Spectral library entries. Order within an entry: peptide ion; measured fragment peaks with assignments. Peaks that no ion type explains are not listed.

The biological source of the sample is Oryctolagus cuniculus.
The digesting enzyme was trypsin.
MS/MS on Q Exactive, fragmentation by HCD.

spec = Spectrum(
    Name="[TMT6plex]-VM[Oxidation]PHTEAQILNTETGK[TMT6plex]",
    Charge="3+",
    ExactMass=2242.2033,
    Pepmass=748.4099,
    ms2=[
    (101.071,121,"imm(Q)"),
    (230.170,612,"whole tag"),
    (301.243,233,"a1"),
    (329.239,145,"b1"),
    (355.696,176,"b4++"),
    (376.275,174,"y1"),
    (397.214,141,"b5-H2O++"),
    (406.220,370,"b5++"),
    (412.275,141,"b2-CH4SO"),
    (433.297,572,"y2"),
    (461.736,242,"b6-H2O++"),
    (470.742,622,"b6++"),
    (476.273,174,"b2"),
    (506.260,999,"b7++"),
    (534.344,731,"y3"),
    (561.283,140,"b8-H2O++"),
    (570.289,696,"b8++"),
    (646.386,142,"b4-CH4SO"),
    (663.387,347,"y4"),
    (710.384,166,"b4"),
    (764.435,362,"y5"),
    (861.453,125,"y6-NH3"),
    (878.478,357,"y6"),
    (974.534,123,"y7-NH3"),
    (991.563,241,"y7")
]
)
Posterior probability: 99%

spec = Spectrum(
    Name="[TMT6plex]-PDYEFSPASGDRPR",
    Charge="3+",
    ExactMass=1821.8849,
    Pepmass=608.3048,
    ms2=[
    (102.055,245,"imm(E)"),
    (120.081,999,"imm(F)"),
    (136.076,395,"imm(Y)"),
    (175.119,178,"y1"),
    (214.639,232,"y3++"),
    (230.170,615,"whole tag"),
    (272.170,337,"y2"),
    (411.245,284,"y3-NH3"),
    (428.272,192,"y3"),
    (442.249,583,"b2"),
    (605.311,230,"b3"),
    (734.357,779,"b4"),
    (741.360,292,"y7-NH3"),
    (838.416,249,"y8-NH3"),
    (881.425,243,"b5"),
    (942.464,155,"y9")
]
)
Posterior probability: 99%

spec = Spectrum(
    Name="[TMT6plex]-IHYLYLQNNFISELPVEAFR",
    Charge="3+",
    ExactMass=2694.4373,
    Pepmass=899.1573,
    ms2=[
    (101.071,301,"imm(Q)"),
    (110.072,225,"imm(H)"),
    (120.081,373,"imm(F)"),
    (136.076,999,"imm(Y)"),
    (169.134,240,"int(PV-CO)"),
    (175.119,349,"y1"),
    (197.128,214,"int(PV)"),
    (230.170,581,"whole tag"),
    (243.133,216,"int(EL)"),
    (305.160,237,"y2-NH3"),
    (322.191,595,"y2"),
    (326.169,265,"int(PVE)"),
    (343.253,484,"b1"),
    (378.733,602,"b4++"),
    (393.224,360,"y3"),
    (397.208,382,"int(PVEA)"),
    (460.264,676,"b5++"),
    (480.313,796,"b2"),
    (580.838,247,"b7++"),
    (615.381,249,"a3"),
    (637.857,210,"b8++"),
    (643.376,797,"b3"),
    (718.386,778,"y6"),
    (756.460,717,"b4"),
    (831.471,406,"y7"),
    (919.526,530,"b5"),
    (1032.602,455,"b6"),
    (1047.550,805,"y9"),
    (1160.630,424,"y10")
]
)
Posterior probability: 99%